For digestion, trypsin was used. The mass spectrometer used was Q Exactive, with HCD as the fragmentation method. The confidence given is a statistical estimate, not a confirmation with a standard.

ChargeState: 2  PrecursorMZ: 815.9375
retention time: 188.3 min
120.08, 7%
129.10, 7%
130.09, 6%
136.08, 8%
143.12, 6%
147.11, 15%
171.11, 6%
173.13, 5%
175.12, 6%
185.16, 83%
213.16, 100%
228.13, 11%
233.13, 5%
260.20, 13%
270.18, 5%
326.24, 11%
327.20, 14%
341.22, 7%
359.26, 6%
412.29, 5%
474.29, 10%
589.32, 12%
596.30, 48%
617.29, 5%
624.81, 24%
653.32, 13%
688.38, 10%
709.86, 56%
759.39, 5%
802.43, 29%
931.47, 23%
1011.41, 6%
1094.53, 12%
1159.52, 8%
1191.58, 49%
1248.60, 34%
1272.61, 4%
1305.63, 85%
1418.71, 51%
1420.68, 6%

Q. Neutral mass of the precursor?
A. 1629.860 Da, found by subtracting 1.00728 from the m/z and multiplying the difference by 2.

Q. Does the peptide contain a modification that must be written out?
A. No, none.

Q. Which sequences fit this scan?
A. IVLGGPYENVDDVLK - 0.99

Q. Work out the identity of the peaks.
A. y1 147.11, y2 260.20, y3 359.26, y4 474.29, y5 589.32, y6 688.38, y7 802.43, y8 931.47, y9 1094.53, y10 1191.58, y10++ 596.30, y11 1248.60, y11++ 624.81, y12 1305.63, y12++ 653.32, y13 1418.71, y13++ 709.86, y14++ 759.39, b2 213.16, b3 326.24, b12 1272.61, y1-H2O 129.10, y1-NH3 130.09, a2 185.16, internal LG-CO 143.12, internal LG 171.11, internal LGG 228.13, internal VLG 270.18, internal VLGG 327.20, Imm-Y 136.08

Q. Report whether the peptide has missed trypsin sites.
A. Zero.

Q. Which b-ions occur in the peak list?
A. b2, b3 and b12.